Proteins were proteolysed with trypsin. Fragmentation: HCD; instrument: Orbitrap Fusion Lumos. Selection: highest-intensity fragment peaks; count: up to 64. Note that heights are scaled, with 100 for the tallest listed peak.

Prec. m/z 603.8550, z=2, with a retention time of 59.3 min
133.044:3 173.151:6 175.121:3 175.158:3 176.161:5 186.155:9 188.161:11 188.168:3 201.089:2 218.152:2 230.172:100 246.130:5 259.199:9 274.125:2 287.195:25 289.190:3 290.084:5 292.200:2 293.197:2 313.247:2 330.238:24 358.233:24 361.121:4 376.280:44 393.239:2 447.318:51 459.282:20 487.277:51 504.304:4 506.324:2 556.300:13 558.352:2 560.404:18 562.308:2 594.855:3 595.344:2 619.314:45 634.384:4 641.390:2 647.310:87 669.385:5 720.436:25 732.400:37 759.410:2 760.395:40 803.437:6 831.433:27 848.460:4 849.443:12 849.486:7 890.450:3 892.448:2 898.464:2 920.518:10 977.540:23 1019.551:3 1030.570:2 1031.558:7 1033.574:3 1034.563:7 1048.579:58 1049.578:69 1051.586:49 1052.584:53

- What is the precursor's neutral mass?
  Using (m/z − 1.00728) × 2, the mass is 1205.695 Da.

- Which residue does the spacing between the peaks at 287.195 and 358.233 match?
  The two peaks differ by 71.038; this matches alanine (A), residue mass 71.037.

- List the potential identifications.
  (tmt)-GAEC(cam)IAK(tmt) (99%)

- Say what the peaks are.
  imm(C(cam)) = 133.044, int AE = 201.089, cleaved tag = 230.172, int C(cam)I-CO = 246.130, a1 = 259.199, int C(cam)I = 274.125, b1 = 287.195, int EC(cam) = 290.084, a2 = 330.238, b2 = 358.233, int AEC(cam) = 361.121, y1 = 376.280, y2 = 447.318, a3 = 459.282, b3 = 487.277, y3 = 560.404, prec-H2O^2 = 594.855, prec-NH3^2 = 595.344, a4 = 619.314, b4 = 647.310, y4 = 720.436, a5 = 732.400, b5 = 760.395, a6 = 803.437, b6 = 831.433, y5 = 849.486, y6 = 920.518

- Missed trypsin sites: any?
  No site was missed.

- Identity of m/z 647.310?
  The peak at m/z 647.310 comes from b4, that is, the first 4 residues (GAEC), charge 1+.

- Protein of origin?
  uroporphyrinogen-III C-methyltransferase (Dhaf_3353, B8G2M1), residues 23 to 29.